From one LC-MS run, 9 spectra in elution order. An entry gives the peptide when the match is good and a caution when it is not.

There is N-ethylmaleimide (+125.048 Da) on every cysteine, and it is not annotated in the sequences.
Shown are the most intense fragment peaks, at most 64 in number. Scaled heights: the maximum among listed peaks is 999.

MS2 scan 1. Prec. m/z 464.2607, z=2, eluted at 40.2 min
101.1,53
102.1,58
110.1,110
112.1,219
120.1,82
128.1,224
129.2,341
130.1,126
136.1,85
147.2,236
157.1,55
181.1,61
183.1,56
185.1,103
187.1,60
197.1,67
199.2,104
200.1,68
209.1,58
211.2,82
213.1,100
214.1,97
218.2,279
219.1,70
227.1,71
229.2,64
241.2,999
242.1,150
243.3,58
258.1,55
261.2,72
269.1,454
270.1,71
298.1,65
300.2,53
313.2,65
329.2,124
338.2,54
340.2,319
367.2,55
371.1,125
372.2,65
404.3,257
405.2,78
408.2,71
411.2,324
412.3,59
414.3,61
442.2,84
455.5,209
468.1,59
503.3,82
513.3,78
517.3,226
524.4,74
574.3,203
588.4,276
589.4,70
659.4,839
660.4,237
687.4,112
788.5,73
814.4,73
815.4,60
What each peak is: 147.2 is y1 +K, 218.2 is y2 +A, 404.3 is y4 +GE, 517.3 is y5 +L, 588.4 is y6 +A, 659.4 is y7 +A, 788.5 is y8 +E, 269.1 is b2 +(+26)-LE, 340.2 is b3 +A, 411.2 is b4 +A, 524.4 is b5 +L, 129.2 is y1-18, 329.2 is y3-18, 112.1 is a1, 241.2 is a2, 455.5 is p-18^2, 405.2 is y4 M+1, 412.3 is b4 M+1, 589.4 is y6 M+1, 660.4 is y7 M+1
Peptide: (+26)-LEAALGEAK
Posterior probability: 0.85
Close rivals: n/a
PTMs: an acetaldehyde adduct on the N-terminus; Mass error: -0.5 ppm; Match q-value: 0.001

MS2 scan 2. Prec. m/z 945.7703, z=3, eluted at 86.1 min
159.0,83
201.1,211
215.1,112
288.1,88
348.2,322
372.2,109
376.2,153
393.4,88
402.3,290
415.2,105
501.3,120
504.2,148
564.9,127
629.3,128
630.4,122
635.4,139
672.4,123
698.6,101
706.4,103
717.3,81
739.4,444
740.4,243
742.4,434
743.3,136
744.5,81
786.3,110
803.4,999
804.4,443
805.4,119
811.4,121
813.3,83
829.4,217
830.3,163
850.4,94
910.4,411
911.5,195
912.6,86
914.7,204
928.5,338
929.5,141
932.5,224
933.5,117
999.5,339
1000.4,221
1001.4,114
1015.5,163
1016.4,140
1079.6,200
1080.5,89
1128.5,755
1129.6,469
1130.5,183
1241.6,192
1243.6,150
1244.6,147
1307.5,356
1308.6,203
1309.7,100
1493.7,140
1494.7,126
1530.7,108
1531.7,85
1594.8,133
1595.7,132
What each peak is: 393.4 is y3 +M(ox)VK, 635.4 is y5 +NQ, 706.4 is y6 +A, 803.4 is y7 +P, 402.3 is y7^2, 932.5 is y8 +E, 1079.6 is y9 +F, 1307.5 is y10 +C, 1493.7 is y12 +N(deam)A, 1594.8 is y13 +T, 372.2 is b3 +AYH, 501.3 is b4 +E, 629.3 is b5 +Q, 742.4 is b6 +L, 829.4 is b7 +S, 415.2 is b7^2, 928.5 is b8 +V, 999.5 is b9 +A, 1128.5 is b10 +E, 564.9 is b10^2, 1241.6 is b11 +I, 376.2 is y3-17, 504.2 is y4-17, 811.4 is b7-18, 743.3 is b6 M+1, 804.4 is y7 M+1, 929.5 is b8 M+1, 933.5 is y8 M+1, 1000.4 is b9 M+1, 1080.5 is y9 M+1, 1129.6 is b10 M+1, 1308.6 is y10 M+1, 1494.7 is y12 M+1, 1595.7 is y13 M+1
Peptide: AYHEQLSVAEITN(deam)ACFEPANQM(ox)VK
Posterior probability: 0.95
Close rivals: n/a
PTMs: deamidation on N13 and oxidation on M22; Mass error: -0.0 ppm; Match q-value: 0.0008

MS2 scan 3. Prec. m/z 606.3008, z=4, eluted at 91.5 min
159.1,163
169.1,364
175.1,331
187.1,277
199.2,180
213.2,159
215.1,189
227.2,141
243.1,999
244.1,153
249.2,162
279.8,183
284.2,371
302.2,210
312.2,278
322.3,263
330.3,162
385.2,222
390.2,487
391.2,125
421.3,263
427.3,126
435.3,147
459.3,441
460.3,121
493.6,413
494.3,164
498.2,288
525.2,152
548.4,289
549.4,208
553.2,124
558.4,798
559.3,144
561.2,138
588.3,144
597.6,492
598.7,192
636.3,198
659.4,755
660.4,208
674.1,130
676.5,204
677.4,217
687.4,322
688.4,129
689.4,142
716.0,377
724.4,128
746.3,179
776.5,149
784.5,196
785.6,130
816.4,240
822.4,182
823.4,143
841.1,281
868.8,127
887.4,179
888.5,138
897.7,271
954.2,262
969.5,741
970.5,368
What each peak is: 175.1 is y1 +R, 312.2 is y2 +H, 459.3 is y3 +F, 558.4 is y4 +V, 279.8 is y4^2, 687.4 is y5 +E, 816.4 is y6 +E, 887.4 is y7 +A, 716.0 is y12^2, 784.5 is y13^2 +H, 841.1 is y14^2 +L, 897.7 is y15^2 +L, 954.2 is y16^2 +L, 187.1 is b2 +(ac)-SG, 302.2 is b3 +D, 169.1 is b2-18, 385.2 is b4-18, 498.2 is b5-18, 724.4 is b7-18, 159.1 is a2, 460.3 is y3 M+1, 559.3 is y4 M+1, 688.4 is y5 M+1
Peptide: (ac)-SGDTLLLLHHGDFSAEEVFHR
Posterior probability: 0.75
Close rivals: n/a

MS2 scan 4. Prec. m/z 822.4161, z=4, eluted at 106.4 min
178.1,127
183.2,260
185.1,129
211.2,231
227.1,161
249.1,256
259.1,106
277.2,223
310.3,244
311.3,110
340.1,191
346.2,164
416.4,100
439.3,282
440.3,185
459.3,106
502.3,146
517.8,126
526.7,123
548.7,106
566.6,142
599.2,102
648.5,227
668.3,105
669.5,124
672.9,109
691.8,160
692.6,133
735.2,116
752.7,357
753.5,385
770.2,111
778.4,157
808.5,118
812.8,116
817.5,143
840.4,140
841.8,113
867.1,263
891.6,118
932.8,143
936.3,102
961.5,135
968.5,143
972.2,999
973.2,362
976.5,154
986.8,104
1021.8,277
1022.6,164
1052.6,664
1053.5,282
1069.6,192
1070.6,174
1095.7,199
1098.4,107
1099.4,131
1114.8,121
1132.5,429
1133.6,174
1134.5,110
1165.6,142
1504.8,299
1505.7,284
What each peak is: 416.4 is y3 +LKR, 668.3 is y5 +HD, 840.4 is y7 +GD, 1052.6 is y9 +PD, 1165.6 is y10 +L, 1504.8 is y13 +PEI, 752.7 is y13^2, 817.5 is y14^2 +E, 867.1 is y15^2 +V, 972.2 is y17^2 +PI, 648.5 is y17^3, 1021.8 is y18^2 +V, 277.2 is b2 +(ac)-YA, 961.5 is b7, 1132.5 is b9 +NG, 259.1 is b2-18, 346.2 is b3-18, 459.3 is b4-18, 178.1 is a1, 249.1 is a2, 1053.5 is y9 M+1, 1133.6 is b9 M+1
Peptide: (ac)-YASICQQNGIVPIVEPEILPDGDHDLKR
Posterior probability: 0.75
Close rivals: n/a

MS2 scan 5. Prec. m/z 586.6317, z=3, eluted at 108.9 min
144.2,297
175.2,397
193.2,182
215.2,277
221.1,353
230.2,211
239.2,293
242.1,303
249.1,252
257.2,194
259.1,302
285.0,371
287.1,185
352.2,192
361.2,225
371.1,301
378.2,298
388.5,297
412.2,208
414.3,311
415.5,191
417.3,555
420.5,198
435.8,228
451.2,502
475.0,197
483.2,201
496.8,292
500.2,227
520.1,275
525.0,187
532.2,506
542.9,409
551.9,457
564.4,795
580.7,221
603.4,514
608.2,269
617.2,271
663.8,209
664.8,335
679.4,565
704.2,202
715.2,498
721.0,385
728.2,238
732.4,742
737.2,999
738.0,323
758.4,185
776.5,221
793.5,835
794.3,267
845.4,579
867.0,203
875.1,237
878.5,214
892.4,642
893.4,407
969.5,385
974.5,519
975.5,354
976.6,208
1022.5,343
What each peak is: 175.2 is y1 +R, 417.3 is y3 +LE, 532.2 is y4 +D, 603.4 is y5 +A, 732.4 is y6 +E, 845.4 is y7 +I, 974.5 is y8 +E, 551.9 is y9^2 +K, 608.2 is y10^2 +L, 285.0 is b2 +(ac)-EL, 414.3 is b3 +E, 728.2 is b12^2, 287.1 is y2-17, 144.2 is a1, 257.2 is a2, 580.7 is p-18^3, 975.5 is y8 M+1
Peptide: (ac)-ELEELKEIEADLER
Posterior probability: 0.90
Close rivals: n/a
PTMs: acetylation on the N-terminus; Mass error: +0.1 ppm; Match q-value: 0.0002; From protein: Kinetochore protein Spc24 (SPC24, Q8NBT2)

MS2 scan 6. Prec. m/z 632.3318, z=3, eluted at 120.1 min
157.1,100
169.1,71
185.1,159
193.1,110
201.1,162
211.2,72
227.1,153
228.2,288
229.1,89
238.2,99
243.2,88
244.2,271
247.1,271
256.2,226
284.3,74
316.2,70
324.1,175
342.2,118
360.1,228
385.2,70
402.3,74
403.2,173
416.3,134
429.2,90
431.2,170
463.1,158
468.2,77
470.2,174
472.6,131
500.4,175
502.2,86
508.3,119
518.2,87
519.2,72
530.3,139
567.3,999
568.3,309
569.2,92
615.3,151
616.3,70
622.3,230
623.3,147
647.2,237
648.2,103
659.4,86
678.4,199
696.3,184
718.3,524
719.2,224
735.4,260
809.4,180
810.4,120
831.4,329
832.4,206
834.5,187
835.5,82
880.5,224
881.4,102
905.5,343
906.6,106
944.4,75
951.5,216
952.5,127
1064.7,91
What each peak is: 244.2 is y2 +PK, 470.2 is y4 +PE, 567.3 is y5 +P, 284.3 is y5^2, 696.3 is y6 +E, 809.4 is y7 +L, 880.5 is y8 +A, 951.5 is y9 +A, 1064.7 is y10 +L, 157.1 is b1 +(ac)-N, 256.2 is b2 +V, 403.2 is b3 +F, 518.2 is b4 +D, 647.2 is b5 +E, 718.3 is b6 +A, 831.4 is b7 +I, 944.4 is b8 +L, 508.3 is b9^2 +A, 227.1 is y2-17, 678.4 is y6-18, 385.2 is b3-18, 228.2 is a2, 568.3 is y5 M+1, 648.2 is b5 M+1, 719.2 is b6 M+1, 810.4 is y7 M+1, 832.4 is b7 M+1, 881.4 is y8 M+1, 952.5 is y9 M+1
Peptide: (ac)-NVFDEAILAALEPPEPK
Posterior probability: 0.90
Close rivals: n/a
PTMs: acetylation on the N-terminus; Mass error: +0.6 ppm; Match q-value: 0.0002

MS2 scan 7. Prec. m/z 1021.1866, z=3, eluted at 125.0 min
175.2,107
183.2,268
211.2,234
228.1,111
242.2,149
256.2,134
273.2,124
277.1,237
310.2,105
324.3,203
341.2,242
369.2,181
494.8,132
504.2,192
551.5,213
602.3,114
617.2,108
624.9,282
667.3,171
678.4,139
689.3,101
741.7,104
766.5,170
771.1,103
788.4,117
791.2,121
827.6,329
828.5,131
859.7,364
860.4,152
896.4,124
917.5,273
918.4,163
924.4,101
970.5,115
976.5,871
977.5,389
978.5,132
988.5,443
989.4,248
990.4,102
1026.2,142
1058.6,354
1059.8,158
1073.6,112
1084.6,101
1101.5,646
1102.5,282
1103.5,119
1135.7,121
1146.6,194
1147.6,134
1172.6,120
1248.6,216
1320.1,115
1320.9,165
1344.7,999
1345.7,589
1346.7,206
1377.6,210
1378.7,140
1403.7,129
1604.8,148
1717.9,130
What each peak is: 504.2 is y4, 667.3 is y5 +Y, 766.5 is y6 +V, 976.5 is y8 +PI, 1146.6 is y10 +GI, 1344.7 is y12 +PT, 788.4 is b7, 917.5 is b8 +E, 988.5 is b9 +A, 494.8 is b9^2, 1101.5 is b10 +I, 551.5 is b10^2, 1248.6 is b11 +M(ox), 624.9 is b11^2, 1377.6 is b12 +E, 689.3 is b12^2, 1604.8 is b14 +LN, 1717.9 is b15 +L, 859.7 is b15^2, 970.5 is b9-18, 918.4 is b8 M+1, 977.5 is y8 M+1, 989.4 is b9 M+1, 1102.5 is b10 M+1, 1147.6 is y10 M+1, 1345.7 is y12 M+1, 1378.7 is b12 M+1
Peptide: HLEGLSEEAIM(ox)ELNLPTGIPIVYELDK with a sodium ion in place of a proton (+21.982 Da) (unlocalised)
Posterior probability: 0.90
Close rivals: n/a

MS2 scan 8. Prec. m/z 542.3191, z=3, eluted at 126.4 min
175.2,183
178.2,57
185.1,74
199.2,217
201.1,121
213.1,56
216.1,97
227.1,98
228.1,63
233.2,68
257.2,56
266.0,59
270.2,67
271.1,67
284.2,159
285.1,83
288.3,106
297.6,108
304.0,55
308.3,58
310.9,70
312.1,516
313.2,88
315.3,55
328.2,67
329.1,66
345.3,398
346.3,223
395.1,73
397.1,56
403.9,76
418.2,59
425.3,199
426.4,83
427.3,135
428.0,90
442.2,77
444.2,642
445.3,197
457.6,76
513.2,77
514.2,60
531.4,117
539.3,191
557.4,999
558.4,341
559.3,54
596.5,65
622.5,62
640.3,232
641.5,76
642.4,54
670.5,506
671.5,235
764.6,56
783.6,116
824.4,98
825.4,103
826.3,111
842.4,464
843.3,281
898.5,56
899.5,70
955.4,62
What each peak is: 175.2 is y1 +R, 288.3 is y2 +L, 345.3 is y3 +G, 444.2 is y4 +V, 557.4 is y5 +L, 670.5 is y6 +I, 783.6 is y7 +I, 898.5 is y8 +D, 312.1 is b2 +(+26)-VW, 425.3 is b3 +I, 539.3 is b4 +N, 640.3 is b5 +T, 842.4 is b7 +SD, 955.4 is b8 +I, 328.2 is y3-17, 427.3 is y4-17, 824.4 is b7-18, 825.4 is b7-17, 284.2 is a2, 445.3 is y4 M+1, 558.4 is y5 M+1, 671.5 is y6 M+1, 843.3 is b7 M+1
Peptide: (+26)-VWINTSDIILVGLR
Posterior probability: 0.90
Close rivals: n/a
PTMs: an acetaldehyde adduct on the N-terminus; Mass error: +0.4 ppm; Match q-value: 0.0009

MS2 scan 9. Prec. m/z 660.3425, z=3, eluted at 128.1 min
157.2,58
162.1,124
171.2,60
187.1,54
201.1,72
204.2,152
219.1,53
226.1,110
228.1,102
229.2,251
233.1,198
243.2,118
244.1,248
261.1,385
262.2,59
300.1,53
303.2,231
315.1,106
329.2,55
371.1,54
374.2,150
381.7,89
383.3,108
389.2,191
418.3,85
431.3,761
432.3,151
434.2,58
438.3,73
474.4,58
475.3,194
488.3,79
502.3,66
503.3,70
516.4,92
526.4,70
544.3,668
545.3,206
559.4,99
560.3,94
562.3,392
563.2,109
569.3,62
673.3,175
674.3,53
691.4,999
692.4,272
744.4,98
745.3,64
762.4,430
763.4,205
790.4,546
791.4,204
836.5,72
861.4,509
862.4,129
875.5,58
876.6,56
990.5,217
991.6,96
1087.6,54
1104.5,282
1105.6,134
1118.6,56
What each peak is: 204.2 is y2 +GK, 303.2 is y3 +V, 418.3 is y4 +D, 475.3 is y5 +G, 562.3 is y6 +S, 790.4 is y8 +VE, 861.4 is y9 +A, 990.5 is y10 +E, 1104.5 is y11 +N, 261.1 is b2 +(ac)-FA, 374.2 is b3 +L, 544.3 is b5 +GI, 762.4 is b7 +FA, 381.7 is b7^2, 875.5 is b8 +I, 1118.6 is b10 +NE, 187.1 is y2-17, 1087.6 is y11-17, 243.2 is b2-18, 526.4 is b5-18, 162.1 is a1, 233.1 is a2, 516.4 is a5, 431.3 is y9^2 or b4, 673.3 is y7-18 or b6-18, 691.4 is b6 or y7, 563.2 is y6 M+1, 763.4 is b7 M+1, 791.4 is y8 M+1, 862.4 is y9 M+1, 991.6 is y10 M+1, 1105.6 is y11 M+1
Peptide: (ac)-FALGIFAINEAVESGDVGK
Posterior probability: 0.75
Close rivals: n/a

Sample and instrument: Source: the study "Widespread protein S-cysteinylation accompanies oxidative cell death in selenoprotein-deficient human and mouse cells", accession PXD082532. Species in the dataset: Homo sapiens and Mus musculus. Recorded for this sample: extract: in-gel tryptic digest. The peptides result from digestion with trypsin. Fragment spectra were generated by HCD and measured on Orbitrap Fusion Lumos. Fragment m/z values are accurate only to about 0.5.